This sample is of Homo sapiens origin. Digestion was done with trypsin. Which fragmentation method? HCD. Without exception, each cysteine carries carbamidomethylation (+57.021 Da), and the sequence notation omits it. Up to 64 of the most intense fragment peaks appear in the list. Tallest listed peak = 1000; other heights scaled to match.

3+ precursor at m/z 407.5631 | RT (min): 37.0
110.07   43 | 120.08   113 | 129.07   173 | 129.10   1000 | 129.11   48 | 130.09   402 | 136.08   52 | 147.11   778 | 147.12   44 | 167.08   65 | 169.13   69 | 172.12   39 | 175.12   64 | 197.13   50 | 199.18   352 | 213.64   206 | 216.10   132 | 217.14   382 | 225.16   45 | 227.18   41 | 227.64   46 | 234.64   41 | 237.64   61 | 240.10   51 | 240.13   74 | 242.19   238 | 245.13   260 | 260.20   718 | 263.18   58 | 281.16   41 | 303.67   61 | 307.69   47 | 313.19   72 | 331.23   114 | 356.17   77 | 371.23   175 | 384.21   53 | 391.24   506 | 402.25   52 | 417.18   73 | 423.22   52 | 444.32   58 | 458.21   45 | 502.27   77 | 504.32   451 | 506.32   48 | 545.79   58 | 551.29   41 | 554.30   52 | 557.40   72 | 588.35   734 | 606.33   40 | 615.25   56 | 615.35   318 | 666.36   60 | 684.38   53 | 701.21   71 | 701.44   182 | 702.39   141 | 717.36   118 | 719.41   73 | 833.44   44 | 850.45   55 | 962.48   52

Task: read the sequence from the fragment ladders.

For the precursor at m/z 407.5631 in charge state 3+, the neutral mass is 1219.667 Da.

y series, C-terminal residue first, counted from water plus a proton (19.018):
y1 147.11: +128.09 = K
y2 260.20: +113.09 = L/I
y3 391.24: +131.04 = M
y4 504.32: +113.08 = L/I
y6 719.41: +215.09 = a gap, perhaps N + T, or Q + S
y7 850.45: +131.04 = M
Subtract the last y ion from the whole peptide (MH+): 370.22 = an unread stretch

b series, read from the N-terminus, beginning at a proton (1.007):
b2 242.19: +241.18 = a gap, perhaps K + L/I
b3 371.23: +129.04 = E
b4 502.27: +131.04 = M
b6 717.36: +215.09 = a gap, perhaps N + T, or Q + S

The steps fix (241.18 Da)EM(215.09 Da)LMLK, where a mass stands for residues that they leave open. L stands for leucine or isoleucine, which have the same mass.

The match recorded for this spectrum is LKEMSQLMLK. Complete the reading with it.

LK weighs 241.179, for the gap of 241.18.
SQ weighs 215.091, for the gap of 215.09.
Total: 1219.667 Da calculated, 1219.667 Da from the precursor.

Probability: 99%
Fragment assignments:
m/z 129.10: y1-H2O
m/z 130.09: y1-NH3
m/z 147.11: y1
m/z 216.10: int(SQ)
m/z 217.14: int(LM-CO)
m/z 225.16: b2-NH3
m/z 242.19: b2
m/z 245.13: int(LM)
m/z 260.20: y2
m/z 371.23: b3
m/z 391.24: y3
m/z 502.27: b4
m/z 504.32: y4
m/z 545.79: y9-NH3²⁺
m/z 554.30: y9²⁺
m/z 615.35: y5-NH3
m/z 702.39: y6-NH3
m/z 717.36: b6
m/z 719.41: y6
m/z 833.44: y7-NH3
m/z 850.45: y7